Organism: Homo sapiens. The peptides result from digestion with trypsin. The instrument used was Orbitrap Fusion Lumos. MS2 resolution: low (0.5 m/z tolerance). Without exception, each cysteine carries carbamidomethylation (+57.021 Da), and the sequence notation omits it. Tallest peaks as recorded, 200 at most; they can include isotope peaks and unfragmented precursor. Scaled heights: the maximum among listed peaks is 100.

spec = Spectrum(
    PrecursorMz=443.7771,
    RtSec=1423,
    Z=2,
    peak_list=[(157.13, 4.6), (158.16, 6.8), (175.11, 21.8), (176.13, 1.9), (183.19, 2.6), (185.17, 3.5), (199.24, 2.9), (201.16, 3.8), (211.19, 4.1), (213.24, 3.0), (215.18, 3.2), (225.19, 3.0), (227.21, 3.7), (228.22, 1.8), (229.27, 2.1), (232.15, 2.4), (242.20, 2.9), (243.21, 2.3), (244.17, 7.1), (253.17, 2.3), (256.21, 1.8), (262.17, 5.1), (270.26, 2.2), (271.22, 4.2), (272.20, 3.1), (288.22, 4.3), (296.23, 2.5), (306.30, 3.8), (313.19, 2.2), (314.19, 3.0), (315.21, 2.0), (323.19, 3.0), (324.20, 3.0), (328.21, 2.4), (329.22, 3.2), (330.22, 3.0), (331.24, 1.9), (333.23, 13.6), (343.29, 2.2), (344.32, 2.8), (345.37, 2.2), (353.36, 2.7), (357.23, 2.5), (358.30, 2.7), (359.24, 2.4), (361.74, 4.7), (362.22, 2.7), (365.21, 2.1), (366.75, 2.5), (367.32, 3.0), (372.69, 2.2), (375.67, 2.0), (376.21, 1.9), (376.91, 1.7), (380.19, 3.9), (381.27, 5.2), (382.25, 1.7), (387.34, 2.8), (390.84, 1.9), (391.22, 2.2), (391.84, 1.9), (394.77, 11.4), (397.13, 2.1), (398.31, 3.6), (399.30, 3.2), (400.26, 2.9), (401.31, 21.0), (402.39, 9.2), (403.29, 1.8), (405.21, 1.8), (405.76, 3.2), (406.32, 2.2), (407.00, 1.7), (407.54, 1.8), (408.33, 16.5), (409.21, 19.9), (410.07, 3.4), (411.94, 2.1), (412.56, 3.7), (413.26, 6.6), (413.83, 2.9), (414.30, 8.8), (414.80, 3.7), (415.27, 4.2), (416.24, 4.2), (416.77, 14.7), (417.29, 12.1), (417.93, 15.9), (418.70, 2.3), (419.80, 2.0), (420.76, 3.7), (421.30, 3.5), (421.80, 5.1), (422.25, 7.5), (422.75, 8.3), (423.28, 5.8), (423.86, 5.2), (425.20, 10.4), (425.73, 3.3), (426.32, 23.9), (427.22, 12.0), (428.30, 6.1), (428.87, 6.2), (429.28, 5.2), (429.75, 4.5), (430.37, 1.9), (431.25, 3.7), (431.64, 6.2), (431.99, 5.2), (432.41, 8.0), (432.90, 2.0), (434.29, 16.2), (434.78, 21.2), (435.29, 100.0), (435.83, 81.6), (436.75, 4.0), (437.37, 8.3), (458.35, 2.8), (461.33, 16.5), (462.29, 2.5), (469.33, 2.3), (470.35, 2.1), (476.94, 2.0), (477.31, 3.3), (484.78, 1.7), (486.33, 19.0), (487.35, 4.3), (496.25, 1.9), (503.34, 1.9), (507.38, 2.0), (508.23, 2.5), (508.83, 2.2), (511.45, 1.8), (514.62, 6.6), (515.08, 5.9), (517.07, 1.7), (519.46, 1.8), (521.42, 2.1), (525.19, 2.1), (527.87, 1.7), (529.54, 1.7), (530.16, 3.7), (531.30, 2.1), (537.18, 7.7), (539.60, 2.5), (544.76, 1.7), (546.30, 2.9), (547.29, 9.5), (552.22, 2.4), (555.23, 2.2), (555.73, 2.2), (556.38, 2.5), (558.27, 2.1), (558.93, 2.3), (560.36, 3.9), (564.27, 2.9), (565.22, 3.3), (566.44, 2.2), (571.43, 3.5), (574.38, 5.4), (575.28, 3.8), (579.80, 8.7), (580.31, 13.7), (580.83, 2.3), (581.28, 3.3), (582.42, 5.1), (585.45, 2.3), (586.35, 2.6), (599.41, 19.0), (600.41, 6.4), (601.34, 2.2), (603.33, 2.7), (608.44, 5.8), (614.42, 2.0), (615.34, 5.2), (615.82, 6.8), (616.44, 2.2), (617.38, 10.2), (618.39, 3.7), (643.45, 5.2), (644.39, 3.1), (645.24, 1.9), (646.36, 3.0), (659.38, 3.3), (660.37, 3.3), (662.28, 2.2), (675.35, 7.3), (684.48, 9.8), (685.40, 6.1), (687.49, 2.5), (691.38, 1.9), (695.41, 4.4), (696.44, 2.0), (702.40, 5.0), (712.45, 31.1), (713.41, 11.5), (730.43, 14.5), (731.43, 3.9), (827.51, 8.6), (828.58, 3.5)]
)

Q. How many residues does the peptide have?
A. It contains 7 residues.

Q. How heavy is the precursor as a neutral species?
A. With 1.00728 as the proton mass, (m/z − 1.00728) × 2 = 885.540 Da.

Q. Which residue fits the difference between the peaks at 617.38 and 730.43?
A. The match is leucine or isoleucine (L/I): gap 113.05, residue mass 113.08.

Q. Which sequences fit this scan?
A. RLSELLR
Certainty: very likely, 90%

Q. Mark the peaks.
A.
* 175.11 = y1
* 242.20 = a2
* 253.17 = b2-NH3
* 288.22 = y2
* 329.22 = a3
* 357.23 = b3
* 401.31 = y3
* 434.78 = parent-H2O 2+
* 486.33 = b4
* 487.35 = b4 M+1
* 599.41 = b5
* 617.38 = y5
* 618.39 = y5 M+1
* 684.48 = a6
* 712.45 = b6
* 730.43 = y6
* 731.43 = y6 M+1

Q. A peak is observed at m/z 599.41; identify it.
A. Peak at m/z 599.41, assigned b5: the first 5 residues (RLSEL), charge 1+.

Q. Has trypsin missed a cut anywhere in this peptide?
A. Missed cleavage count: 1; located after R1.

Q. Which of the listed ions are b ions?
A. b3, b4, b5 and b6.